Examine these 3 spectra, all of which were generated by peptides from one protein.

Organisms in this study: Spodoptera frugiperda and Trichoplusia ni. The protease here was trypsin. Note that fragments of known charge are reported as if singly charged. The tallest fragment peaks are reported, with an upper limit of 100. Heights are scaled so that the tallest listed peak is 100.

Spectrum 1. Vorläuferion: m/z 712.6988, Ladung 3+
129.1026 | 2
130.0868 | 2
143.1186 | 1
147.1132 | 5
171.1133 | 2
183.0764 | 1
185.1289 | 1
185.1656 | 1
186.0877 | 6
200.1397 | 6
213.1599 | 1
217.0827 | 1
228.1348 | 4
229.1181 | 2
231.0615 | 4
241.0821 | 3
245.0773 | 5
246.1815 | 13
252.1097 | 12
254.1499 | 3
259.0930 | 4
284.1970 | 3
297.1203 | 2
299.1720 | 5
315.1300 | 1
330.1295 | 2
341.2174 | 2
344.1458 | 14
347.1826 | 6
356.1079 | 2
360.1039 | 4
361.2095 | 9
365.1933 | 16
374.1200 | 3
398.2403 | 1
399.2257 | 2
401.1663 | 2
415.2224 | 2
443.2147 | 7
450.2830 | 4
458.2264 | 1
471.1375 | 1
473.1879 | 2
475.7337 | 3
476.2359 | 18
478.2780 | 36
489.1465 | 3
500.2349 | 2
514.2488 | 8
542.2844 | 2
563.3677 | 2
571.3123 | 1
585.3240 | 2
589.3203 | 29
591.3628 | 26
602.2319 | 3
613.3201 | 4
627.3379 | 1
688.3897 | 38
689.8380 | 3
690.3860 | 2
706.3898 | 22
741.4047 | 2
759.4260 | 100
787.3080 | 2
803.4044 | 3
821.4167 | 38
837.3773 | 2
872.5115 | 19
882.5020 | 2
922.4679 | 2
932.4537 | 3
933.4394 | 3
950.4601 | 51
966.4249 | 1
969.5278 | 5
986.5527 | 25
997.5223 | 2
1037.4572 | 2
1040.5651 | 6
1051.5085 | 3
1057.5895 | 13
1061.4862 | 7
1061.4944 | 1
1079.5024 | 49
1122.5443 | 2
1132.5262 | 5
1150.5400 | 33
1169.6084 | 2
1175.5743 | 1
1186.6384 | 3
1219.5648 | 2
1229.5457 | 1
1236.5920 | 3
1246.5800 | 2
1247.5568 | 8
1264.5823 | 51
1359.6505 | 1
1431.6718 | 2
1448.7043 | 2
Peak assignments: 129.1026: y1-H2O; 130.0868: y1-NH3; 143.1186: internal AV-CO; 147.1132: y1; 171.1133: internal AV; 185.1289: internal IA; 185.1656: internal VL-CO; 186.0877: internal AN; 200.1397: internal NL-CO; 213.1599: internal VL; 217.0827: internal DE-CO; 228.1348: internal NL; 229.1181: internal LD; 231.0615: internal DD; 241.0821: internal EE-H2O; 245.0773: internal DE; 246.1815: y2; 252.1097: b2; 259.0930: internal EE; 284.1970: internal IAV; 297.1203: internal EAN-H2O; 299.1720: internal ANI; 315.1300: internal EAN; 330.1295: internal EEA; 341.2174: internal NLI; 344.1458: internal LDD; 347.1826: b3-H2O; 356.1079: internal DEE-H2O; 360.1039: internal DDE; 361.2095: y3; 365.1933: b3; 374.1200: internal DEE; 398.2403: internal NIAV; 399.2257: internal AVLD; 443.2147: internal VLDD; 450.2830: a4; 458.2264: y4-H2O; 473.1879: internal LDDE; 475.7337: b8²⁺; 476.2359: y4; 478.2780: b4; 489.1465: internal DDEE; 563.3677: a5; 571.3123: y5-H2O; 589.3203: y5; 591.3628: b5; 688.3897: y6; 706.3898: b6; 759.4260: y7; 803.4044: b7-H2O; 821.4167: b7; 872.5115: y8; 922.4679: a8; 932.4537: b8-H2O; 933.4394: b8-NH3; 950.4601: b8; 969.5278: y9-NH3; 986.5527: y9; 1040.5651: y10-NH3; 1051.5085: a9; 1057.5895: y10; 1061.4862: b9-H2O; 1079.5024: b9; 1122.5443: a10; 1132.5262: b10-H2O; 1150.5400: b10; 1169.6084: y11-NH3; 1186.6384: y11; 1236.5920: a11; 1246.5800: b11-H2O; 1247.5568: b11-NH3; 1264.5823: b11; 1359.6505: b12-H2O; 1431.6718: b13-NH3; 1448.7043: b13
Interpretation: HNLILDDEEANIAVLDDVK, probability 99%

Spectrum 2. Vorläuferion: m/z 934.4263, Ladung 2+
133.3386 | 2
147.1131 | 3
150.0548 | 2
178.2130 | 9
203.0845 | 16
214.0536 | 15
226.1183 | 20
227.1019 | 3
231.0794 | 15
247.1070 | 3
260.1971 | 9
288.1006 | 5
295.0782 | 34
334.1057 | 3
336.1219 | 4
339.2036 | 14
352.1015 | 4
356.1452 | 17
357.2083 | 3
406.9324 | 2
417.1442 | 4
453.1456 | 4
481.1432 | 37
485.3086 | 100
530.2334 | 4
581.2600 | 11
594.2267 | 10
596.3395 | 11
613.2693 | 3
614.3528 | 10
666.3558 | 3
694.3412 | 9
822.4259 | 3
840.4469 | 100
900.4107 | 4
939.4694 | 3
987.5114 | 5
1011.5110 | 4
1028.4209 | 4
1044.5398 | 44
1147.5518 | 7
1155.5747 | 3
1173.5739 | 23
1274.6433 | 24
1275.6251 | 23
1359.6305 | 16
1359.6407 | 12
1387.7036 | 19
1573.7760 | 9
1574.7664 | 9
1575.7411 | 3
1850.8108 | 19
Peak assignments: 147.1131: y1; 226.1183: internal PQ; 227.1019: internal PE; 231.0794: b2-CH4SO; 260.1971: y2; 288.1006: b3-CH4SO; 295.0782: b2; 334.1057: internal M(ox)GE; 339.2036: internal PQI; 352.1015: b3; 356.1452: internal PEE; 417.1442: b4-CH4SO; 453.1456: a4; 481.1432: b4; 485.3086: y4; 581.2600: internal PEEPQ; 594.2267: b5; 596.3395: y5-H2O; 614.3528: y5; 694.3412: internal PEEPQI; 840.4469: y7; 987.5114: y8; 1044.5398: y9; 1155.5747: y10-H2O; 1173.5739: y10; 1387.7036: y12; 1573.7760: y14; 1574.7664: y14 isotope
Interpretation: M(ox)M(ox)GELTEGFPEEPQIK, probability 99%

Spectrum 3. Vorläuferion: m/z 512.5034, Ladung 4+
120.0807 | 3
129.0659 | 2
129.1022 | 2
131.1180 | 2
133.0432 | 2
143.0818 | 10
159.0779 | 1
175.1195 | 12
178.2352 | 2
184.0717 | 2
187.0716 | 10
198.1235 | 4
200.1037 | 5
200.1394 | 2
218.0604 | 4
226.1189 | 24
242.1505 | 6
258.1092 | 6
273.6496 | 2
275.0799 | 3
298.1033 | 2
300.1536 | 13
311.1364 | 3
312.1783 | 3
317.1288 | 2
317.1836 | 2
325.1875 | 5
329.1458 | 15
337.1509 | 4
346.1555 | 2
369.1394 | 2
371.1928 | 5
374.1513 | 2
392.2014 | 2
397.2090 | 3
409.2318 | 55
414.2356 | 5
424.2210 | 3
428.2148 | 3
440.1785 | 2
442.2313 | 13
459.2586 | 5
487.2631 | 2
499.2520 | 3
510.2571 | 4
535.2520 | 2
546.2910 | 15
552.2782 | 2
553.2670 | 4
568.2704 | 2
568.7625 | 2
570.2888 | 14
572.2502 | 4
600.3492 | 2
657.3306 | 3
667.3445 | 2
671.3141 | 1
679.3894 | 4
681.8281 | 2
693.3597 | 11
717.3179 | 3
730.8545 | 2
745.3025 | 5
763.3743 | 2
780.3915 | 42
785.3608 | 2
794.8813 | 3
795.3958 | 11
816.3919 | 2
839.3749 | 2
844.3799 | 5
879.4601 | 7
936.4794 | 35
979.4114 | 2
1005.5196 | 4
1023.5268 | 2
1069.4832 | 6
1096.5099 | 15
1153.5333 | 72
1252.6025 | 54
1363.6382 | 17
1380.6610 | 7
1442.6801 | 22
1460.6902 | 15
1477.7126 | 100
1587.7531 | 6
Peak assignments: 120.0807: imm F; 129.0659: internal AG; 133.0432: imm C(cam); 143.0818: b2; 159.0779: internal GE-CO; 175.1195: y1; 187.0716: internal GE; 198.1235: internal QP-CO; 200.1037: b3; 218.0604: internal GC(cam); 226.1189: internal QP; 242.1505: internal LQ; 258.1092: internal AGE; 273.6496: y4²⁺; 275.0799: internal GC(cam)G; 300.1536: internal GEL; 311.1364: b4-H2O; 312.1783: y2; 317.1288: internal VGC(cam); 325.1875: internal PQV; 329.1458: b4; 371.1928: internal ELQ; 374.1513: internal VGC(cam)G; 392.2014: y3-NH3; 409.2318: y3; 414.2356: a5; 424.2210: b5-H2O; 428.2148: internal GELQ; 442.2313: b5; 546.2910: y4; 552.2782: b6-H2O; 553.2670: b6-NH3; 568.2704: y10-H2O²⁺; 568.7625: y10-NH3²⁺; 570.2888: b6; 667.3445: b7; 681.8281: y12-H2O²⁺; 693.3597: y5; 730.8545: y13-NH3²⁺; 780.3915: y6; 794.8813: y14-NH3²⁺; 795.3958: b8; 879.4601: y7; 936.4794: y8; 1096.5099: y9; 1153.5333: y10; 1252.6025: y11; 1363.6382: y12-NH3; 1380.6610: y12; 1460.6902: y13-NH3; 1477.7126: y13; 1587.7531: y14-H2O
Interpretation: AAGELQPQVGC(cam)GVSFHPHR, probability 99%

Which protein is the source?
Phosphotriesterase-related protein (LOC113498045, A0A7E5VZM3, Trichoplusia ni).

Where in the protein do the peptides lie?
HNLILDDEEANIAVLDDVK (66-84), MMGELTEGFPEEPQIK (148-163), AAGELQPQVGCGVSFHPHR (186-204).

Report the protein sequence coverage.
In residues: 54 of 350, or 15%.